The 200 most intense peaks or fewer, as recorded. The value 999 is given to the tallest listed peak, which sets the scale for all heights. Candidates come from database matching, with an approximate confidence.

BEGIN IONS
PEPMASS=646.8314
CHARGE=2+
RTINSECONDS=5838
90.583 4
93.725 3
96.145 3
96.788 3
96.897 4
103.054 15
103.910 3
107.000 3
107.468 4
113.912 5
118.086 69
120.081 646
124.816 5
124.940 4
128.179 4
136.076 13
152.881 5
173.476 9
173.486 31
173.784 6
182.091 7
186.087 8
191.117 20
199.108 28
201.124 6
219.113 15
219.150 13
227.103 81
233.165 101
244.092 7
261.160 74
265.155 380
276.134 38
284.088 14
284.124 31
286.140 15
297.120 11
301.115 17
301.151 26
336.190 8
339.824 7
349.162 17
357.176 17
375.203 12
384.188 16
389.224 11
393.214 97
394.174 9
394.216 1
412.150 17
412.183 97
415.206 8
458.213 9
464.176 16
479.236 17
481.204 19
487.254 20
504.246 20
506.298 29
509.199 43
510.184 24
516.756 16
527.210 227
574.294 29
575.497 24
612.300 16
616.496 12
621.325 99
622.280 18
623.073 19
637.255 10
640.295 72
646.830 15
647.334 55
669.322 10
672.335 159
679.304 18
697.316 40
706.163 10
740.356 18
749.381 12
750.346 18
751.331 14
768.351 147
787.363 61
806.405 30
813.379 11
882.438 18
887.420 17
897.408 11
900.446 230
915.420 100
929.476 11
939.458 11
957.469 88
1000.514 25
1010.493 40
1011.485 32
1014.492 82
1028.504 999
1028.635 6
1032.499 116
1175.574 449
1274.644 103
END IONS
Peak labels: 118.086 -> y1, 120.081 -> imm F, 186.087 -> internal-GQ, 191.117 -> internal-AF-28, 199.108 -> internal-PE-28, 219.113 -> internal-AF, 227.103 -> internal-PE, 233.165 -> a2, 244.092 -> internal-QD, 261.160 -> b2, 265.155 -> y2, 276.134 -> internal-GAF, 284.124 -> internal-PEG, 286.140 -> internal-DIG, 301.115 -> internal-GQD, 336.190 -> y3, 357.176 -> internal-QDI, 375.203 -> y4-18, 393.214 -> y4, 394.216 -> y4+i, 412.183 -> internal-PEGQ, 487.254 -> b4, 506.298 -> y5, 527.210 -> internal-PEGQD, 621.325 -> y6, 640.295 -> internal-PEGQDI, 646.830 -> precursor(2+), 672.335 -> b6, 749.381 -> y7, 787.363 -> b7, 806.405 -> y8, 882.438 -> b8-18, 900.446 -> b8, 929.476 -> a9, 939.458 -> b9-18, 957.469 -> b9, 1000.514 -> a10, 1010.493 -> b10-18, 1014.492 -> y10-18, 1028.504 -> b10, 1032.499 -> y10, 1175.574 -> b11
What it could be:
- FLPEGQDIGAFV - 99%
PTMs: none | Molecular formula: C61H89N13O18 | Bonds covered: 9 of 11 | Protein: Eukaryotic translation initiation factor 4 gamma 1 (EIF4G1, Q04637) | Protein's organism: Homo sapiens | Stretches of unproven order: F1-L2, P3-E4

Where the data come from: This one is from Homo sapiens. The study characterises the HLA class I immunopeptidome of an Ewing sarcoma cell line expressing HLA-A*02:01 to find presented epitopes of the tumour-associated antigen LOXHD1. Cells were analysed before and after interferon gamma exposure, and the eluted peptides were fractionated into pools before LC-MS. The sample: run type: fraction series; strain: SK-N-MC expressing HLA-A*02:01; material: cells; health: Ewing sarcoma; treatment: untreated; extract: HLA class I peptides (bb7.2 immunoprecipitation); fraction: 10. A protease was not used on the sample before the peptides were measured. MS instrument: Orbitrap Fusion.